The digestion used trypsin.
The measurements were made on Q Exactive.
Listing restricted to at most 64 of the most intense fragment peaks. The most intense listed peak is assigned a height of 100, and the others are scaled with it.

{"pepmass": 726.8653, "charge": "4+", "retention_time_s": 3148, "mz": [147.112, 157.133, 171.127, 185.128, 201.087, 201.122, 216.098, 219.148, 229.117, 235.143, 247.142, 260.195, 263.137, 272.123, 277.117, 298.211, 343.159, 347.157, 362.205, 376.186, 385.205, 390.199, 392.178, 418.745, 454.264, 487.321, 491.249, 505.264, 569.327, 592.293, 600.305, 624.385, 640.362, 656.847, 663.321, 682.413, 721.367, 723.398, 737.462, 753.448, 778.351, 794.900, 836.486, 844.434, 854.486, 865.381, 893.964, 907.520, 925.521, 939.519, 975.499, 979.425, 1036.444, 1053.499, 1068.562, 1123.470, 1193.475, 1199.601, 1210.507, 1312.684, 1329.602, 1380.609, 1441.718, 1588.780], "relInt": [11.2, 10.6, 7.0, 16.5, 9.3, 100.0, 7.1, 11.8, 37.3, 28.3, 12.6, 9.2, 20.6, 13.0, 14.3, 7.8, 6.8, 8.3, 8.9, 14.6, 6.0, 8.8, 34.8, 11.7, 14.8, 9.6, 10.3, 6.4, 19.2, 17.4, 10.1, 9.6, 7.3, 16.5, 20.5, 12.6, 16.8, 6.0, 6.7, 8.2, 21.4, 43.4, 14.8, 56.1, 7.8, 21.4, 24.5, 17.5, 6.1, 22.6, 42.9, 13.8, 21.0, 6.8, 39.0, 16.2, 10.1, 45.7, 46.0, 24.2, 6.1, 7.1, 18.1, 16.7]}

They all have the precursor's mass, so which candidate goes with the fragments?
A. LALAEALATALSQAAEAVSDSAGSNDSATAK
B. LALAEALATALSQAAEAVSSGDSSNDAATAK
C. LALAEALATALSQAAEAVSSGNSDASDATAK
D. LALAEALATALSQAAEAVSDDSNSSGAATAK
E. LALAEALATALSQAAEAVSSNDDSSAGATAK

C, that is, LALAEALATALSQAAEAVSSGNSDASDATAK. b and y ions matched to peaks: 12 for A, 13 for B, 18 for C, 11 for D and 12 for E.

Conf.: 99%
Assignments: 201.122 = y2-NH3; 1210.507 = y13; 865.381 = y9; 778.351 = y8; 1036.444 = y11; 663.321 = y7; 569.327 = b6; 907.520 = b10-H2O; 592.293 = y6; 185.128 = b2; 1123.470 = y12; 836.486 = b9-H2O; 979.425 = y10; 272.123 = internal AEA; 682.413 = b7; 147.112 = y1; 157.133 = a2; 1193.475 = y13-NH3; 753.448 = b8; 854.486 = b9; 298.211 = b3; 1380.609 = y15; 343.159 = internal AAEA; 505.264 = y5; 925.521 = b10; 385.205 = internal ALAE
Apparently also in the isolation window: DIYVVFELMESDLHQVIK, 3+, precursor 726.71. Ions: 229.117 = b2; 260.195 = y2; 392.178 = b3; 487.321 = y4; 491.249 = b4; 737.462 = y6; 939.519 = y8; 1068.562 = y9; 1199.601 = y10; 1312.684 = y11; 1441.718 = y12